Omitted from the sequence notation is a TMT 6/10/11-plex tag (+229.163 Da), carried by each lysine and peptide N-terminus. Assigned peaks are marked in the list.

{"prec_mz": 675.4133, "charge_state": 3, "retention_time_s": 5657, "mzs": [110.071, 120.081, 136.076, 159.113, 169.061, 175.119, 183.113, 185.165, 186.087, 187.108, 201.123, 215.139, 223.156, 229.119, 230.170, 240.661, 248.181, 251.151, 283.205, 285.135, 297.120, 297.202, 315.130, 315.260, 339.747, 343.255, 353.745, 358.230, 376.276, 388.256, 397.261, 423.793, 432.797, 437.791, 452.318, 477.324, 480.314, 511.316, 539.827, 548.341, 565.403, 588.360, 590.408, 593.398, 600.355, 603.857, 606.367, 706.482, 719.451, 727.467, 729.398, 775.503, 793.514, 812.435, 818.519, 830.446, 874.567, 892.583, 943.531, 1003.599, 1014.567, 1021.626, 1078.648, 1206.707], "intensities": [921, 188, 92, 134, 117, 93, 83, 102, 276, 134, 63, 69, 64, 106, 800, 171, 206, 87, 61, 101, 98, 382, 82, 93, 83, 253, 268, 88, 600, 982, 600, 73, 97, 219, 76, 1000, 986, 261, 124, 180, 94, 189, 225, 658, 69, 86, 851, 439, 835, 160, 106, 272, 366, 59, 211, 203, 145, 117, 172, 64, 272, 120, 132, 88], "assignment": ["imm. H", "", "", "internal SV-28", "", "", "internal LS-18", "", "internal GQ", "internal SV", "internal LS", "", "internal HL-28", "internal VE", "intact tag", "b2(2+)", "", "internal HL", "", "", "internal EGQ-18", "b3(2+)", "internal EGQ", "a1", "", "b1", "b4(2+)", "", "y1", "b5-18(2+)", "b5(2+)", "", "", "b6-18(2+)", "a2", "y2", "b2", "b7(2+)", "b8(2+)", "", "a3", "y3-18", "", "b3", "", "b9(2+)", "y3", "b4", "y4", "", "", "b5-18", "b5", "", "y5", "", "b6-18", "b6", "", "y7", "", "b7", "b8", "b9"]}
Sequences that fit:
1) LHLLSVEGQVIETK (99%)
Modified residues: only the fixed ones; Chemical formula: C86[13C]8H160N20[15N]2O26; Calculated monoisotopic mass: 2023.2083 Da; Mass error: +4.8 ppm; Bond coverage: 13 of 13; Protein: Cytochrome P450 20A1 (CYP20A1, Q6UW02); Location: 430-443

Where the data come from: In terms of species, the sample is from Homo sapiens. Proteins were subjected to digestion with trypsin. MS/MS on LTQ Orbitrap, fragmentation by HCD.